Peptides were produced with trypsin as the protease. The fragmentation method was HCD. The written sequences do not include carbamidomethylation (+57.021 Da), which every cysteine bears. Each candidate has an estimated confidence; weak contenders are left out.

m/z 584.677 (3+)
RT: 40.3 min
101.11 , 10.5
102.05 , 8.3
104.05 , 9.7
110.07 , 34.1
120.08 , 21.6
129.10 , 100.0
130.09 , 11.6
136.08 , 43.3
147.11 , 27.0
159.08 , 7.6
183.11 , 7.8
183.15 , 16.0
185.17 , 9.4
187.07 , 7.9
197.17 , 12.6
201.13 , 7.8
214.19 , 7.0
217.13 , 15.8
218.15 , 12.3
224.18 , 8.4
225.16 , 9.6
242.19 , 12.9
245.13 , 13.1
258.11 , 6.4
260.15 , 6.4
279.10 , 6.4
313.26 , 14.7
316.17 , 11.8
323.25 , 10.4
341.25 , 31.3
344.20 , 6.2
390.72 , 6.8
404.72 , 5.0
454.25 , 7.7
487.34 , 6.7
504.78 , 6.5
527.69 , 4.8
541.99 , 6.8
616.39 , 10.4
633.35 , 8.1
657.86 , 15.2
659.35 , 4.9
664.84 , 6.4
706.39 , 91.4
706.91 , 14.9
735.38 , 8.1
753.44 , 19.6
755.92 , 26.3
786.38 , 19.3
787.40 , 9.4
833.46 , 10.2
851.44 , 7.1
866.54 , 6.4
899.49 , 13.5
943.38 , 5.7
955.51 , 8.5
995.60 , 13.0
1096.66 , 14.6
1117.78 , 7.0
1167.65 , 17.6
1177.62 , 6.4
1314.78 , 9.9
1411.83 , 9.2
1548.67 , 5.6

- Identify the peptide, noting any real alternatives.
  KLVPFATELHERLAK
Est. probability: 99%

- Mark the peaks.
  {"a1": 101.11, "imm. E": 102.05, "imm. H": 110.07, "imm. F": 120.08, "y1-H2O": 129.10, "y1-NH3": 130.09, "y1": 147.11, "y2-NH3": 201.13, "a2": 214.19, "int PF-CO": 217.13, "y2": 218.15, "b2-H2O": 224.18, "b2-NH3": 225.16, "b2": 242.19, "int PF": 245.13, "a3": 313.26, "int PFA": 316.17, "b3-H2O": 323.25, "b3": 341.25, "int VPF": 344.20, "y4": 487.34, "b11^2": 633.35, "y11^2": 657.86, "y12^2": 706.39, "y6": 753.44, "y13^2": 755.92, "y10": 1167.65}

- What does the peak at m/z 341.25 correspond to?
  mz=341.25; ion=b3; description=the first 3 residues (KLV), charge 1+

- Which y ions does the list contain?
  y1, y2, y4, y6, y10, y11, y12 and y13.

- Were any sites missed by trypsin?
  2: after K1 and R12.

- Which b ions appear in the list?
  b2, b3 and b11.